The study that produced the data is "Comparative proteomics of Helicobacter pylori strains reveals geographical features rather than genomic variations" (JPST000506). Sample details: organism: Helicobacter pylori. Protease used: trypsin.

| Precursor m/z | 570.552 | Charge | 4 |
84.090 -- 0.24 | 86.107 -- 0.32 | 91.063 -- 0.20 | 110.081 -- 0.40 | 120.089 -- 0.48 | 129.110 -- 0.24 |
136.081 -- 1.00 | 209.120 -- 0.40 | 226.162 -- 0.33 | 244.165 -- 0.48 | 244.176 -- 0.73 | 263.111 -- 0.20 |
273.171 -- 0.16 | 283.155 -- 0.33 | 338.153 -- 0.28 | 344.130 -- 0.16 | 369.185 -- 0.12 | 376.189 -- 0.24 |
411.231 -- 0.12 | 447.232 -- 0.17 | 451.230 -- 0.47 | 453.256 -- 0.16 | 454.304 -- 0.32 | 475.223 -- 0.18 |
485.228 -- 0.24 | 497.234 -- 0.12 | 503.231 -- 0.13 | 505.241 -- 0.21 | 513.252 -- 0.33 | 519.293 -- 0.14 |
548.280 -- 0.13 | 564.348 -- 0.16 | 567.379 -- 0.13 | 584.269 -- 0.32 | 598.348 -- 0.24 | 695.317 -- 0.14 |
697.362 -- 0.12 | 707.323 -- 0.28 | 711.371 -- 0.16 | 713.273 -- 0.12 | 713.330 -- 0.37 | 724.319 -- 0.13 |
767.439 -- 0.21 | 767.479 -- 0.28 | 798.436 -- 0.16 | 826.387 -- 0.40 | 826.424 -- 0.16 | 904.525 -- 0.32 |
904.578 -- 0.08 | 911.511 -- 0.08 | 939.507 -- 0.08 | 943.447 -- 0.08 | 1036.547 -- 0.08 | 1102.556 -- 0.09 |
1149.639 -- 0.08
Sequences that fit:
* LGFYENYLDFIHAELPLPK [90%]
PTMs: none; Formula: C111H159N23O29; Cleavages seen: 6 of 18; Precursor neutral mass: 2278.179 Da; Residues whose order the peaks leave open: L1-N6, Y7-I11, A13-E14, P16-L17, P18-K19
Peaks accounted for:
244.17	y_2
904.53	y_8
454.30	y_4
767.48	y_7
519.29	y_13^3
567.38	y_5
724.32	b_6